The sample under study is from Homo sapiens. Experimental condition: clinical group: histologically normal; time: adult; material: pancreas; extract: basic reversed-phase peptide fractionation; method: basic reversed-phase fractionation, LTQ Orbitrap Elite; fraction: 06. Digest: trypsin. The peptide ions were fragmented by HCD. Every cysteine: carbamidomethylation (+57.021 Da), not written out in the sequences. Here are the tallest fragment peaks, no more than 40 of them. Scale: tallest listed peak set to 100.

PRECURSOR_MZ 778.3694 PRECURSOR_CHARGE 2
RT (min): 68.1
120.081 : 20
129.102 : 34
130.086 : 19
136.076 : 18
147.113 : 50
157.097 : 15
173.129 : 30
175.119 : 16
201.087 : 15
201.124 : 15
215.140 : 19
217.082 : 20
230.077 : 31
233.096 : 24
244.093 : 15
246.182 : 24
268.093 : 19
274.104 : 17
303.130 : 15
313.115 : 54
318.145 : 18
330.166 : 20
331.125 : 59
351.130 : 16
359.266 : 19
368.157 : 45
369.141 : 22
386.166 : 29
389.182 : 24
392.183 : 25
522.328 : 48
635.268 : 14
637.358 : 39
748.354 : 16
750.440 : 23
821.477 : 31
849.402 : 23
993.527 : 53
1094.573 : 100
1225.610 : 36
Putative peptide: GGN[Deamidated]TMTGDAIDYLVK
How sure: very high, 99%
Elemental formula: C66H106N16O25S | Precursor error: +0.4 ppm | Explained intensity: 67% | Bond coverage: 11 of 14 | From protein: Collagen alpha-1(XII) chain (COL12A1, Q99715) | Protein positions: 214-228 | Species: Homo sapiens | Neutral mass: 1554.724 Da
Peak annotations: y1 = 147.11, y2 = 246.18, y3 = 359.27, y4 = 522.33, y5 = 637.36, y6 = 750.44, y7 = 821.48, y9 = 993.53, y10 = 1094.57, y11 = 1225.61, b3 = 230.08, b4 = 331.13, y1-H2O = 129.10, y1-NH3 = 130.09, b4-H2O = 313.12, a4 = 303.13, internal N[Deamidated]T = 217.08, internal TM = 233.10, internal GDA = 244.09, internal GN[Deamidated]T = 274.10, internal IDY = 392.18, Y immonium = 136.08